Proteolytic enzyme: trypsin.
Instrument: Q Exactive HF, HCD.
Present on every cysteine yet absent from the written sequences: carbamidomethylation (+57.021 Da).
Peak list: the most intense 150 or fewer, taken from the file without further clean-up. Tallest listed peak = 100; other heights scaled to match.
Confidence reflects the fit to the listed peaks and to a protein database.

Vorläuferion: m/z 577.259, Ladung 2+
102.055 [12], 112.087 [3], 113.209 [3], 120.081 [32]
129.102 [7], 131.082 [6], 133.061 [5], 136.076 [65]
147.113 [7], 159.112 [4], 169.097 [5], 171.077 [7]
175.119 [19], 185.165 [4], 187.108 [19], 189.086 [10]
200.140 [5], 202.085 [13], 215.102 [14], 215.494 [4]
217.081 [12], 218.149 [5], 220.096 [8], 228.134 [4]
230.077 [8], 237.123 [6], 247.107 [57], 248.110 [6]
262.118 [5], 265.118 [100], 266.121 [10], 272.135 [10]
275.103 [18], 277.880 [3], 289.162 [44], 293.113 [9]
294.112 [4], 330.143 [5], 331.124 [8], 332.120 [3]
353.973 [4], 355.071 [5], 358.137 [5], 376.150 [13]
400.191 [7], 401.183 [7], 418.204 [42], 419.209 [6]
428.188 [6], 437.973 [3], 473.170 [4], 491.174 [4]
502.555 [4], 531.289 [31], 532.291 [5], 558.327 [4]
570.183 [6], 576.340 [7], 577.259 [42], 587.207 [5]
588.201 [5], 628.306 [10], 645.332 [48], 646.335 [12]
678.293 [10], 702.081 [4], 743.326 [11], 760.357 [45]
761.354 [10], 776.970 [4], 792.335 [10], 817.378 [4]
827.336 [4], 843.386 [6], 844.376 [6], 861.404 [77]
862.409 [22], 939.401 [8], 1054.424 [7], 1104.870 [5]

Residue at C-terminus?
R, that is, arginine.

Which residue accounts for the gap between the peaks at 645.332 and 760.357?
The separation is 115.025, consistent with aspartate (D) at residue mass 115.027.

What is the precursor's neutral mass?
1152.503 Da, calculated as (m/z − 1.00728) × 2.

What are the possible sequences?
1. EYTDNLENR, probability 99%

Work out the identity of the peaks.
102.055  a1
112.087  imm(R-NH3)
136.076  imm(Y)
175.119  y1
189.086  int. TD-CO
200.140  int. NL-CO
217.081  int. TD
228.134  int. NL
230.077  int. DN
265.118  a2
266.121  a2 isotope
272.135  y2-NH3
275.103  b2-H2O
289.162  y2
293.113  b2
331.124  int. TDN
376.150  b3-H2O
400.191  y3-H2O
401.183  y3-NH3
418.204  y3
419.209  y3 isotope
491.174  b4-H2O
531.289  y4
532.291  y4 isotope
577.259  precursor 2+
628.306  y5-NH3
645.332  y5
646.335  y5 isotope
743.326  y6-NH3
760.357  y6
761.354  y6 isotope
843.386  y7-H2O
844.376  y7-NH3
861.404  y7
862.409  y7 isotope

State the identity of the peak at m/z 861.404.
The ion observed at m/z 861.404 is y7. It represents the last 7 residues (TDNLENR), charge 1+.